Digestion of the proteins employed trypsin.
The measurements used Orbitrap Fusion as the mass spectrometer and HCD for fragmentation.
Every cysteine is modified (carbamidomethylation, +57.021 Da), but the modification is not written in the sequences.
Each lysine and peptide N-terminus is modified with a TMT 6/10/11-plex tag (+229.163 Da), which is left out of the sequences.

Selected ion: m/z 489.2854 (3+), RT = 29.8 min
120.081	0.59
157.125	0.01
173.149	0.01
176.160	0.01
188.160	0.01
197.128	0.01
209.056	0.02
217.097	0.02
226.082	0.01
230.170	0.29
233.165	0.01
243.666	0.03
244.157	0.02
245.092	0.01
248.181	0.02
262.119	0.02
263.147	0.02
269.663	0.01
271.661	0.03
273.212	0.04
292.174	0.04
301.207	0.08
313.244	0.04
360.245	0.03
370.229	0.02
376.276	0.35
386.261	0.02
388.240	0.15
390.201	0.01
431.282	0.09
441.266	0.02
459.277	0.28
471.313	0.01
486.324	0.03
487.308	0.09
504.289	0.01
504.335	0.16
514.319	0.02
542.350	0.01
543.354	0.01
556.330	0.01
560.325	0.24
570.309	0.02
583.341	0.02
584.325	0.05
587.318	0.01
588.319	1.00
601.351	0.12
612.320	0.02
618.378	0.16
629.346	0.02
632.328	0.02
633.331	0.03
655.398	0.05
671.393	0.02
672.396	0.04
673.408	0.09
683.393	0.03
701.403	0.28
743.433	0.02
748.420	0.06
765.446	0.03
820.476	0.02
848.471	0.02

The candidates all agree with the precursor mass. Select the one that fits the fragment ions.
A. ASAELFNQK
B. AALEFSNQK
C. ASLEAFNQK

Which one? A, ASAELFNQK. How many b and y ions does each candidate match? 11 for A, 5 for B and 8 for C.

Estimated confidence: 99%
Fragment ions: b4 at 588.319 | imm(F) at 120.081 | y1 at 376.276 | whole tag at 230.170 | b3 at 459.277 | b5 at 701.403 | a4 at 560.325 | y3 at 618.378 | y2 at 504.335 | b2 at 388.240 | y3-NH3 at 601.351 | y2-NH3 at 487.308 | a3 at 431.282 | a5 at 673.408 | b1 at 301.207 | y4-NH3 at 748.420 | a1 at 273.212 | a2 at 360.245 | b5-H2O at 683.393 | y4 at 765.446 | y2-H2O at 486.324 | b3-H2O at 441.266 | y2-NH3^2+ at 244.157 | b6 at 848.471 | int FN at 262.119 | a6 at 820.476 | b2-H2O at 370.229 | b4-H2O at 570.309 | int ELF at 390.201 | y6^2+ at 504.289